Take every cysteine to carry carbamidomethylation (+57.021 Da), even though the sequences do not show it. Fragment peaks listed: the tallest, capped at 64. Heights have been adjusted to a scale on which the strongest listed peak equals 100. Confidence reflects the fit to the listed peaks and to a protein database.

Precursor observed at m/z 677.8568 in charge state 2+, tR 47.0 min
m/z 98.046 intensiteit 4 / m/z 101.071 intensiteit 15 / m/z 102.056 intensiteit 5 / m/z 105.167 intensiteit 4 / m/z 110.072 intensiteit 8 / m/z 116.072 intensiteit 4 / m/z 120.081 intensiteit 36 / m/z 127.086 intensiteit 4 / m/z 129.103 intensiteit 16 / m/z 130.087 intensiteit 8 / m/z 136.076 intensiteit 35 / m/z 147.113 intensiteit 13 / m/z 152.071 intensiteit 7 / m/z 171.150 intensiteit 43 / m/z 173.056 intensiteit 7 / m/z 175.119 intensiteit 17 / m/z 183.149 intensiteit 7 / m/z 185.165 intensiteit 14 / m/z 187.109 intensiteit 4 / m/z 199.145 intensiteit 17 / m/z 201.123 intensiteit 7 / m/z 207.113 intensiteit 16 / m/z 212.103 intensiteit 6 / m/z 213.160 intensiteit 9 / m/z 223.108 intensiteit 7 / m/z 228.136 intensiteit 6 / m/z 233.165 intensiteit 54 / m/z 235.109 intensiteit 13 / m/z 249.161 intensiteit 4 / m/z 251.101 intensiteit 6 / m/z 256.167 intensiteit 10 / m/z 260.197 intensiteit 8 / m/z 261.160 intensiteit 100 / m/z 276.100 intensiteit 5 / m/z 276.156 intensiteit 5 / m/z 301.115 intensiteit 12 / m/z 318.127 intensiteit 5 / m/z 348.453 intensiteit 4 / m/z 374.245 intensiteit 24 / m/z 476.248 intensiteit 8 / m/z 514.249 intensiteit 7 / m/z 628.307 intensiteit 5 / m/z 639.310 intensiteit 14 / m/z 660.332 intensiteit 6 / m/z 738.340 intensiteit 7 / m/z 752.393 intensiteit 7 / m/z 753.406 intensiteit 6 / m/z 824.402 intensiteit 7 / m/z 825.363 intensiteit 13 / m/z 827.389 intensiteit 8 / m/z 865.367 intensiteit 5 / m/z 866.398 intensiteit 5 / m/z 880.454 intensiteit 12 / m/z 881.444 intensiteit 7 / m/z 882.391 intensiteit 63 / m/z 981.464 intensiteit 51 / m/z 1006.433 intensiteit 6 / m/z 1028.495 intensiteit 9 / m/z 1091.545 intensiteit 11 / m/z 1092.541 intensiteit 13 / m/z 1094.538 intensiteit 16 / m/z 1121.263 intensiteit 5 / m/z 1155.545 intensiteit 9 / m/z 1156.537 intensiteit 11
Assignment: LFIVGSNSSSSTR [0.99]
Modifications: none | Elemental formula: C57H95N17O21 | Monoisotopic mass: 1353.6888 Da | Explained intensity: 46% | Bond coverage: 6 of 12 | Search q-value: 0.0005 | Protein: Glutamate--cysteine ligase regulatory subunit (Gclm, O09172) | Residues: 95-107 | Protein's organism: Mus musculus | Precursor neutral mass: 1353.699 Da | Order not fixed by the main ion series: L1-F2, N7-T12
Ions assigned: 261.16: b2, 882.39: y9, 233.17: a2, 981.46: y10, 120.08: Imm-F, 374.25: b3, 175.12: y1, 1094.54: y11, 185.17: internal IV-CO, 825.36: y8, 213.16: internal IV, 738.34: y7, 865.37: y9-NH3

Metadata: This one is from Mus musculus. Sample details: material: brain tryptic digest; dose: 100 ng peptide injected. The proteins had been digested by trypsin. Recorded with HCD fragmentation (instrument: Q Exactive).